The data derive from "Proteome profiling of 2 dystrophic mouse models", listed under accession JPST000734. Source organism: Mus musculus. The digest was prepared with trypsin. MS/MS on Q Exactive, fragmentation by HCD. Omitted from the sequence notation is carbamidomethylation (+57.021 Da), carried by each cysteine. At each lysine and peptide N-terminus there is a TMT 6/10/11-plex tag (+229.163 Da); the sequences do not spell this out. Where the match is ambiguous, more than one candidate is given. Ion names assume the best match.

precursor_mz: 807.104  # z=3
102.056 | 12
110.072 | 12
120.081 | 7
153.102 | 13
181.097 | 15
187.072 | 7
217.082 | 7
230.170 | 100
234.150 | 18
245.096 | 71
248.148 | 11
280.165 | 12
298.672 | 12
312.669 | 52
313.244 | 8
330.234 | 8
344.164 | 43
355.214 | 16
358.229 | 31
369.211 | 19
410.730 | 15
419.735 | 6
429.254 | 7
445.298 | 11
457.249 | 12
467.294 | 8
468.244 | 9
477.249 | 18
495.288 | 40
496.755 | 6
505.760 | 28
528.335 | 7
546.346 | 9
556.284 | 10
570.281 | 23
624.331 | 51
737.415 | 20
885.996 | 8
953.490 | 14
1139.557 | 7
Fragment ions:
| m/z | ion |
|---|---|
| 358.23 | b1+ +Q |
| 495.29 | b2+ +H |
| 248.15 | b2++ |
| 624.33 | b3+ +E |
| 312.67 | b3++ |
| 737.42 | b4+ +I |
| 369.21 | b4++ |
| 419.74 | b5++ +T |
| 953.49 | b6+ +D |
| 477.25 | b6++ |
| 505.76 | b7++ +G |
| 1139.56 | b8+ +E |
| 570.28 | b8++ |
| 410.73 | b5-H2O++ |
| 468.24 | b6-H2O++ |
| 496.76 | b7-H2O++ |
| 330.23 | a1+ |
| 467.29 | a2+ |
| 187.07 | internal GE |
| 217.08 | internal TD |
| 245.10 | internal PM[Oxidation] |
| 344.16 | internal PM[Oxidation]V |
| 445.30 | internal SK |
| 457.25 | internal PM[Oxidation]VL |
| 528.34 | internal TSK-H2O |
| 546.35 | internal TSK |
| 102.06 | imm. E |
| 110.07 | imm. H |
| 120.08 | imm. F |
| 230.17 | intact tag |
Ranked matches:
1. QHEITDGEITSKPM[Oxidation]VLF - 90%
2. QHEITDGEITSKP[Oxidation]MVLF - 10%
The site of the modification is ambiguous.
Molecular formula: C102[13C]8H177N23[15N]2O33S | Calculated monoisotopic mass: 2418.2870 Da | Share of listed intensity explained: 85% | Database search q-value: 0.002 | Protein: Sarcalumenin (Srl, Q7TQ48) | Location: 81-97 | Specificity: one end was not made by the enzyme | Stretches of unproven order: I9-F17